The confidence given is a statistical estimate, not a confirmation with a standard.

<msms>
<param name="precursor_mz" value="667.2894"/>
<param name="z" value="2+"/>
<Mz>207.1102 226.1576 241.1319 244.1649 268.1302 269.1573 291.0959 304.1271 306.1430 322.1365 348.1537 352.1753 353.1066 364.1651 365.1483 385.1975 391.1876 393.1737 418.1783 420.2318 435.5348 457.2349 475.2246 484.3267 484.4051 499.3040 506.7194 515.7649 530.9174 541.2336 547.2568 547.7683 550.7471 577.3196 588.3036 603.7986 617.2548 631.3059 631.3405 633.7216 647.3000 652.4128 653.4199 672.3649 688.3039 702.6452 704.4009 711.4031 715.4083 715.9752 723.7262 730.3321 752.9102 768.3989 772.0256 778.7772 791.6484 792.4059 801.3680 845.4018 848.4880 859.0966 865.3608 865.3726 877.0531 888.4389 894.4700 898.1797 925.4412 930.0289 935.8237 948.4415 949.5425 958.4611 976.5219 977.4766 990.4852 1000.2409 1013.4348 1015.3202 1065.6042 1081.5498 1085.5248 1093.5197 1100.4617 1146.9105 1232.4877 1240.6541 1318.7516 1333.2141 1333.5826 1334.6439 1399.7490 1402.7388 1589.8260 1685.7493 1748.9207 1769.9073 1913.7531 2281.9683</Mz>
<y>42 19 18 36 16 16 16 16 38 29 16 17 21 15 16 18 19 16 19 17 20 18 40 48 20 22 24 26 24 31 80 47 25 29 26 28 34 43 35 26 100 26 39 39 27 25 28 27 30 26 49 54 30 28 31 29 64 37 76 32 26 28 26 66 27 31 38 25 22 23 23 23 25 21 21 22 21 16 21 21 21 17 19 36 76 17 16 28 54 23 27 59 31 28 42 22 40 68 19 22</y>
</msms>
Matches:
* AYSFAM(+15.99)GC(+57.02)WPK (prob. 90%)
Modified residues: oxidation on M6 and carbamidomethylation on C8
Molecular formula: C61H84N14O16S2
Precursor error: +0.8 ppm
Matched intensity: 16%
Cleavages seen: 4 of 10
Source protein: ERI1 exoribonuclease 3 (Eri3, Q8C460)
Protein positions: 278-288
Protein's organism: Mus musculus
Fragment annotation:
207.1102 → a2
244.1649 → y2
304.1271 → b3-H2O
322.1365 → b3
506.7194 → y8^2+
541.2336 → y9-H2O^2+
647.3000 → y5
730.3321 → y6-CH4SO
801.3680 → y7-CH4SO
865.3726 → y7
948.4415 → y8-CH4SO

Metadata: Taxonomy: Mus musculus. Cleaved with trypsin. Instrument | timsTOF Pro. Fragment peaks have been charge-reduced to 1+ wherever their charge could be determined.